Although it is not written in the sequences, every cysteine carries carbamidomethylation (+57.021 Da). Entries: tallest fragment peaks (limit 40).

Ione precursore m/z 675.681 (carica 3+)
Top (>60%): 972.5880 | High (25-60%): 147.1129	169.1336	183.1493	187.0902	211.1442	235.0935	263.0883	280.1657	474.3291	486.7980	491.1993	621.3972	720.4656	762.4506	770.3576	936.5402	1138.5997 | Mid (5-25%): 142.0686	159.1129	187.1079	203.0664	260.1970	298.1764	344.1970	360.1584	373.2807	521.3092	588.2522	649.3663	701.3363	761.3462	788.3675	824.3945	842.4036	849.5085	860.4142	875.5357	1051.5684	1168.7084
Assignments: 147.1129: y1, 159.1129: internal SV-28, 183.1493: internal PL-28, 187.1079: internal SV, 203.0664: internal SD, 211.1442: internal PL, 235.0935: a2, 260.1970: y2, 263.0883: b2, 280.1657: internal PLS-18, 298.1764: internal PLS, 360.1584: internal MLD, 373.2807: y3, 474.3291: y4, 491.1993: b4, 588.2522: b5, 621.3972: y5, 701.3363: b6, 720.4656: y6, 770.3576: b7-18, 788.3675: b7, 849.5085: y7, 936.5402: y8, 1051.5684: y9, 1138.5997: y10
Proposed peptide: MMLDPLSVSDSEVFTIIK
ID confidence: 0.99
PTMs: none; Elemental formula: C90H149N19O29S2; Explained intensity: 62%; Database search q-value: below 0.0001; Precursor neutral mass: 2024.021 Da; Order taken from the database: L3-D4

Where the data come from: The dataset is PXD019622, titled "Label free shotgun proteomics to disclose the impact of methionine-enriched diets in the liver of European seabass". Organism: Dicentrarchus labrax. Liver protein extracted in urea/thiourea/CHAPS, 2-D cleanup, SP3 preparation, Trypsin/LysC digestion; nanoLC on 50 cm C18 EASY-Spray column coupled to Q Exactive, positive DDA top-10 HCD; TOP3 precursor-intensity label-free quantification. Experimental condition: material: liver; time: 85 days of feeding. The digestion used trypsin. MS/MS acquired on Q Exactive.